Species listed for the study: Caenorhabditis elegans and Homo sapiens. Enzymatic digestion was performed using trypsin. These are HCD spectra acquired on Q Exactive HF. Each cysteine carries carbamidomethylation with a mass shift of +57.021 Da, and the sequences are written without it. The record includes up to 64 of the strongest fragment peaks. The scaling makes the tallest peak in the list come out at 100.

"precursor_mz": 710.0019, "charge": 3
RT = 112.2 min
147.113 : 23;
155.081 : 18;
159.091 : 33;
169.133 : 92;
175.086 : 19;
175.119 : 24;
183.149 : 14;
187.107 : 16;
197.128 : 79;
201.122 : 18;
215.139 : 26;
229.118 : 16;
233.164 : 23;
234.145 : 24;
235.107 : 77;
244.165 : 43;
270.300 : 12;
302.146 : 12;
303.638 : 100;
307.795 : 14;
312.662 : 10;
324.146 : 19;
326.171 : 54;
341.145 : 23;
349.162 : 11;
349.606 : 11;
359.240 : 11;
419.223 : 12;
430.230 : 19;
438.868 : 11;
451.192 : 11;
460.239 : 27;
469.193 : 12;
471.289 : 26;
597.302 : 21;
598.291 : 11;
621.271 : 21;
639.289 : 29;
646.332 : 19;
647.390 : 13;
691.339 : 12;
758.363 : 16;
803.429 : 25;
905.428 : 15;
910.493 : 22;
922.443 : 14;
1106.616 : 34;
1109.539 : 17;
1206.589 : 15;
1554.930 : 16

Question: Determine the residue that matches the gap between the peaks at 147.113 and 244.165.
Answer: For a gap of 97.052, the match is proline (P), with residue mass 97.053.

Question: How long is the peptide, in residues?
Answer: Its length is 18 residues.

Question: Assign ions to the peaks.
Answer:
147.113,y1 +K
244.165,y2 +P
187.107,y3 2+ +E
430.230,y4 +G
758.363,y7 +NVD
905.428,y8 +F
1109.539,y10 +GF
1206.589,y11 +P
324.146,b2 +HW
639.289,b5 +LDS
419.223,b3-H2O
621.271,b5-H2O
159.091,immonium W

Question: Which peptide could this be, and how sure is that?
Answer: HWLDSPWPGFFNVDGEPK (confidence 0.99)

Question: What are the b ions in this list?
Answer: b2 and b5.

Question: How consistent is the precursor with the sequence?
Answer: From the calculated m/z, 710.0023, an error of -0.5 ppm follows.